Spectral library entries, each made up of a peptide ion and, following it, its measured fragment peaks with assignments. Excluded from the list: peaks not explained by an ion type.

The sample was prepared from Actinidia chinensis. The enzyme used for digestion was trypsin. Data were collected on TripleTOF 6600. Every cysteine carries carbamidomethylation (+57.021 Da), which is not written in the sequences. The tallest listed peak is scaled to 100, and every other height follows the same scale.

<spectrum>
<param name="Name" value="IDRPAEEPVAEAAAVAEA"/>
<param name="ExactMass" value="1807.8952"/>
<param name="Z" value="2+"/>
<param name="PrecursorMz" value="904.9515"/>
<Mz>143.083 201.086 214.120 389.202 397.208 460.241 513.265 539.281 675.345 682.345 710.853 760.404 795.925 811.389 860.421 979.519 998.533 1007.506 1078.540 1207.602 1278.636 1349.669 1420.710</Mz>
<rel_int>4 35 13 9 9 9 9 9 52 19 100 65 22 22 9 9 9 17 9 22 39 30 22</rel_int>
<assignment>"internal-AA" "y2-H2O" "internal-AAA" "y4" "internal-EPVA" "y5" "y6-H2O" "internal-PVAEAA" "b13++" "b6" "b14++" "b15++" "b16++" "b7" "b17++" "a9" "y11" "b9" "b10" "b11" "b12" "b13" "b14"</assignment>
</spectrum>
Chance of being right: 90%
Alternatives: LDRPAEEPVAEAAAVAEA, 10%

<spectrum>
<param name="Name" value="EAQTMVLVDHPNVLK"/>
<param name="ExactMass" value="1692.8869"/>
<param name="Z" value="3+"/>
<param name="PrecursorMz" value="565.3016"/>
<Mz>102.056 104.054 147.115 183.076 201.091 311.132 412.182 445.250 517.803 567.340 570.360 602.303 632.863 683.383 707.414 774.424 822.444 904.490 921.519 1476.804</Mz>
<rel_int>27 68 21 51 33 54 61 22 36 35 82 27 35 24 33 35 82 93 100 27</rel_int>
<assignment>"a1" "M immonium" "y1" "b2-H2O" "b2" "b3-H2O" "b4-H2O" "internal-TMVL" "y9++" "y10++" "y5" "b11-H2O++" "y11++" "y12++" "y6" "y14-NH3++" "y7" "y8-NH3" "y8" "y13-NH3"</assignment>
</spectrum>
Chance of being right: 99%

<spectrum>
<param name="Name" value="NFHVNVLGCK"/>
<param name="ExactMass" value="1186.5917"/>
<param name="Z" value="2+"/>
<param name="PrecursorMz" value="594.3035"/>
<Mz>110.071 120.080 129.103 130.086 133.042 147.113 209.139 218.061 234.123 237.133 245.091 262.119 307.143 364.163 381.167 382.153 399.176 463.748 470.251 477.250 481.218 498.245 537.284 576.315 585.301 585.790 612.289 673.334 690.362 711.359 789.428 796.443 824.442 881.461 926.488 1013.494 1041.496</Mz>
<rel_int>10 4 2 1 2 5 3 1 15 3 1 3 7 21 11 2 22 100 3 11 2 12 8 4 6 38 5 2 33 9 53 2 11 5 49 2 6</rel_int>
<assignment>"H immonium" "F immonium" "y1-H2O" "y1-NH3" "C(cam) immonium" "y1" "internal-HV-CO" "internal-GC" "a2" "internal-HV" "b2-NH3" "b2" "y2" "y3" "b3-H2O" "b3-NH3" "b3" "y8++" "a4" "y4" "b4-NH3" "b4" "y9++" "y5" "precursor-H2O++" "precursor-NH3++" "b5" "y6-NH3" "y6" "b6" "y7" "a7" "b7" "b8" "y8" "a9" "b9"</assignment>
</spectrum>
Chance of being right: 99%